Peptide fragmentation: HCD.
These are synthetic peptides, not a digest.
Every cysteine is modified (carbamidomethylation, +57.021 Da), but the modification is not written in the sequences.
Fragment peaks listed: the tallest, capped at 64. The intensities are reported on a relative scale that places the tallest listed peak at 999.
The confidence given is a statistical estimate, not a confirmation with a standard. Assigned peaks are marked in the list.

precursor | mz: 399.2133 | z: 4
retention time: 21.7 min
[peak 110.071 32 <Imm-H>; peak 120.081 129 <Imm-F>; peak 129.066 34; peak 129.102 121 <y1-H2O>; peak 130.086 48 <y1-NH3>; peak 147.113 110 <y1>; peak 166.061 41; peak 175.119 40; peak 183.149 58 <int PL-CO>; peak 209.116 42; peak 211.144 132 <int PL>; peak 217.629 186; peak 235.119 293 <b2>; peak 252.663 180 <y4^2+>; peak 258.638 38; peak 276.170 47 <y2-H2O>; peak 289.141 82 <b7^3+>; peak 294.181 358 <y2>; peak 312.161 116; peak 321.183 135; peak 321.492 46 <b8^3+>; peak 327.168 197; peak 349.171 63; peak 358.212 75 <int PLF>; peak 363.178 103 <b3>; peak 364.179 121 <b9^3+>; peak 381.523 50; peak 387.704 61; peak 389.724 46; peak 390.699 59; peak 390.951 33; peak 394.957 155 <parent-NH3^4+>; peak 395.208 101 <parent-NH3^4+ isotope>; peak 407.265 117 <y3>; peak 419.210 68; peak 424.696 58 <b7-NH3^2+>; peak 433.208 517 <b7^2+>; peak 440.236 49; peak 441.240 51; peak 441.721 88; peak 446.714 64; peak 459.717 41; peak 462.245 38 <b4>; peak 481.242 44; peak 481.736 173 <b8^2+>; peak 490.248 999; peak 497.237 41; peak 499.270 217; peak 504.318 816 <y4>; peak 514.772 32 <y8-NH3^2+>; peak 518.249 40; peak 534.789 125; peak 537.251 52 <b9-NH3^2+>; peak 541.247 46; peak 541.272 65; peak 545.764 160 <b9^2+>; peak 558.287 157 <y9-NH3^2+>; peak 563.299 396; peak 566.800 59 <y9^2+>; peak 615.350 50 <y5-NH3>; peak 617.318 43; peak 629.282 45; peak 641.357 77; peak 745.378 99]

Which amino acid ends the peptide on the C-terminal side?
Residue: lysine (K).

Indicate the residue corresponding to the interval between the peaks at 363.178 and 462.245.
Peak-to-peak difference 99.067; matches valine (V), residue mass 99.068.

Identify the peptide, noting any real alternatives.
PHQVSRCPQPLFK
Assignment confidence: 99%
Other candidates: none